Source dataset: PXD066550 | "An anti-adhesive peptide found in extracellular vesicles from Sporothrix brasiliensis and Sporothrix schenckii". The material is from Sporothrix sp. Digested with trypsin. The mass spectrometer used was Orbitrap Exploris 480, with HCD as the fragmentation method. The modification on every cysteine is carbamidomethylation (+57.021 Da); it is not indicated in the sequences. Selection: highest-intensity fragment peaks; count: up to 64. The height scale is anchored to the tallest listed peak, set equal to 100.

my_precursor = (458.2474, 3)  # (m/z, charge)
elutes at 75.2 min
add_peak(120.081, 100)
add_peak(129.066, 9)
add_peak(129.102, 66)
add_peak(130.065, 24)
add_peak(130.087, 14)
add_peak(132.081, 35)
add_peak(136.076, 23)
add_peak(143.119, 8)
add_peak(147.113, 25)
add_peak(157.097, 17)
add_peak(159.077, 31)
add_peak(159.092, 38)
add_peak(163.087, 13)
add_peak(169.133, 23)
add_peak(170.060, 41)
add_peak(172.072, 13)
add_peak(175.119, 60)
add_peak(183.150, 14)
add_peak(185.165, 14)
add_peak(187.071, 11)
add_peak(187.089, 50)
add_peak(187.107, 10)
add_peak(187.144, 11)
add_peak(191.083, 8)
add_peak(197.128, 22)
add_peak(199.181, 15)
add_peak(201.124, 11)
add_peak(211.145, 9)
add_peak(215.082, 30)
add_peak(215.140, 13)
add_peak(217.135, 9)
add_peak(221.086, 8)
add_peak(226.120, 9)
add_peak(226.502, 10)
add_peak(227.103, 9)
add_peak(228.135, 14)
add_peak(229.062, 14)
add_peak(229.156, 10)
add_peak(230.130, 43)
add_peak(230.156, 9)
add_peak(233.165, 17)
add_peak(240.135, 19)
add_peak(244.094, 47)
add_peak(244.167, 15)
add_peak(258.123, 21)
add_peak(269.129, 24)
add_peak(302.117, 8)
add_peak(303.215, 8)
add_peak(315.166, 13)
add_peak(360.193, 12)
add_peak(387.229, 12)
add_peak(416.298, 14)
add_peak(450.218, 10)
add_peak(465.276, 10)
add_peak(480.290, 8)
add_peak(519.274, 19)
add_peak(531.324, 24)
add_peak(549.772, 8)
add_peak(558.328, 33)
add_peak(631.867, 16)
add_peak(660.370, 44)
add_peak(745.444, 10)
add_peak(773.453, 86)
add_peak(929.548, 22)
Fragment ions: 773.453 is y6 | 175.119 is y1 | 244.094 is int(DAG) | 660.370 is y5 | 230.130 is a2 | 159.092 is W immonium | 531.324 is y4 | 929.548 is y8 | 258.123 is b2 | 416.298 is y3 | 228.135 is int(AGV) | 387.229 is y6 2+ | 465.276 is y8 2+ | 303.215 is y2
Top candidate: AWDAGVLEDLKR
How sure: firm, 99%
Other possibilities: none
Modified residues: none
Chemical formula: C61H97N17O19
Monoisotopic mass: 1371.7147 Da
Error: +4.2 ppm
Matched intensity: 32%
Residues whose order the peaks leave open: A1-W2, D3-A4, G5-V6